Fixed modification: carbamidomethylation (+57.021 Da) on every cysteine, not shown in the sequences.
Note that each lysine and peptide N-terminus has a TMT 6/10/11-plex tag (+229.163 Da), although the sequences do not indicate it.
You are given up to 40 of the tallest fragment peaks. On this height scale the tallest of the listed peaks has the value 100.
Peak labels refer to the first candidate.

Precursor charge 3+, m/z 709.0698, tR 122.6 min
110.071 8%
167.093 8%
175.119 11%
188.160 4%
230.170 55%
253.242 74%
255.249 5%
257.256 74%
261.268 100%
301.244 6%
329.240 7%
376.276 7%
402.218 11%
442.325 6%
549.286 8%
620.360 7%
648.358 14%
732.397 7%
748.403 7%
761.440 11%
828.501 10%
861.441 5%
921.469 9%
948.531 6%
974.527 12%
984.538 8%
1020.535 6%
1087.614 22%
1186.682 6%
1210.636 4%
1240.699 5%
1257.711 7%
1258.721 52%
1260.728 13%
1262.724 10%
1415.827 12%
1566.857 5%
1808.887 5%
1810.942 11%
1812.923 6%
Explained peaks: y1 +K at 376.276; y4 +EEN at 748.403; b2 +GD at 402.218; b3 +F at 549.286; b4 +V at 648.358; b5 +L at 761.440; b6 +C at 921.469; b7 +V at 1020.535; a4 at 620.360; whole tag at 230.170
Best hit: GDFVLCVKEENK (90%)
Chemical formula: C86[13C]12H160N19[15N]3O27S
Calculated monoisotopic mass: 2124.1858 Da
Mass error: +0.9 ppm
Explained intensity: 21%
Bond coverage: 8 of 11
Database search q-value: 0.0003
From protein: Proto-oncogene C-crk (MGAL_10B014423, A0A8B6EKI7)
Protein positions: 46-57
Taxon: Mytilus galloprovincialis
Precursor neutral mass: 2124.188 Da

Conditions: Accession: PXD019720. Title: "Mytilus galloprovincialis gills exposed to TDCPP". Derived from Mytilus galloprovincialis. Conditions of this sample: run type: fraction series; material: gills; mixed conditions: control, solvent control (acetone) and TDCPP 10 µg/L at 7 and 28 days; extract: high pH reversed-phase peptide fraction; fraction: fraction 5. The enzyme used for digestion was trypsin. MS instrument: LTQ Orbitrap Elite.